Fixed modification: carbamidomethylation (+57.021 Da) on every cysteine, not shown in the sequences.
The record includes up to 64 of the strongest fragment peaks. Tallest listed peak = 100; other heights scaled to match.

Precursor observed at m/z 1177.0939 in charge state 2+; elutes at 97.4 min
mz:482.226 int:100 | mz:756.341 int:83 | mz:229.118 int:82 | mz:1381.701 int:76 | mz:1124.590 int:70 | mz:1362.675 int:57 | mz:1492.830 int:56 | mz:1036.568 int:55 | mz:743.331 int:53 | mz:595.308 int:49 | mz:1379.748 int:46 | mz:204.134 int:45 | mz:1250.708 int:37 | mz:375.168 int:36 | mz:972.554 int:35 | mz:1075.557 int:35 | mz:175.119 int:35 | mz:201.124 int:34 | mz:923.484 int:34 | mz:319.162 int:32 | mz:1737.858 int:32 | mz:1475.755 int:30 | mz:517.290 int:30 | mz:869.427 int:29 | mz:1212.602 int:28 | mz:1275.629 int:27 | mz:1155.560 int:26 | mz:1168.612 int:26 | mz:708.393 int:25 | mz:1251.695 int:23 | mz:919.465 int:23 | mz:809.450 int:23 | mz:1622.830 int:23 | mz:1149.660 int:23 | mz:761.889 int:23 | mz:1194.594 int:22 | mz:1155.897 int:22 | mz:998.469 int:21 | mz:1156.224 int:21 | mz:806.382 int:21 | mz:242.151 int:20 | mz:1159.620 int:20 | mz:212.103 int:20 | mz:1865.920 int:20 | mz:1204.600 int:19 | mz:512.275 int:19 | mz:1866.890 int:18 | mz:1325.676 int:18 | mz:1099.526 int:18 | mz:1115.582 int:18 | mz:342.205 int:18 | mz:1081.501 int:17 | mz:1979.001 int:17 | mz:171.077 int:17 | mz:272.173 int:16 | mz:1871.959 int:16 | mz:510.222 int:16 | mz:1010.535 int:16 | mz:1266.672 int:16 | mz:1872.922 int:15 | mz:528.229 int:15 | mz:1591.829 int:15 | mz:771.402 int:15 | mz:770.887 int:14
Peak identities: y1+ at 175.119 | b2+ at 212.103 | b3+ at 375.168 | y4+ at 517.290 | y7+ at 806.382 | y16++ at 869.427 | y8+ at 919.465 | y10+ at 1075.557 | y11+ at 1204.600 | y12+ at 1275.629 | y13+ at 1362.675 | y14+ at 1475.755 | y15+ at 1622.830 | y16+ at 1737.858 | y17+ at 1865.920 | y18+ at 1979.001
Plausible peptides: {"NPYLQDFLSAEGVLSSDGVWR": "90%"}
Error: +14.7 ppm | Intensity explained: 23% | Backbone bonds with an ion: 14 of 20 | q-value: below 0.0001 | Residues whose order the peaks leave open: N1-P2, G12-V13, S15-D17, G18-W20

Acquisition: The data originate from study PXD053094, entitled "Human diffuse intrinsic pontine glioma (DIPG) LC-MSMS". Species of origin: Homo sapiens. Sample details: material: anti-Flag immunoprecipitate from whole-cell lysate; extract: Flag affinity pull-down, SDS-PAGE gel bands. Digestion: trypsin. Recorded with HCD fragmentation (instrument: Q Exactive HF).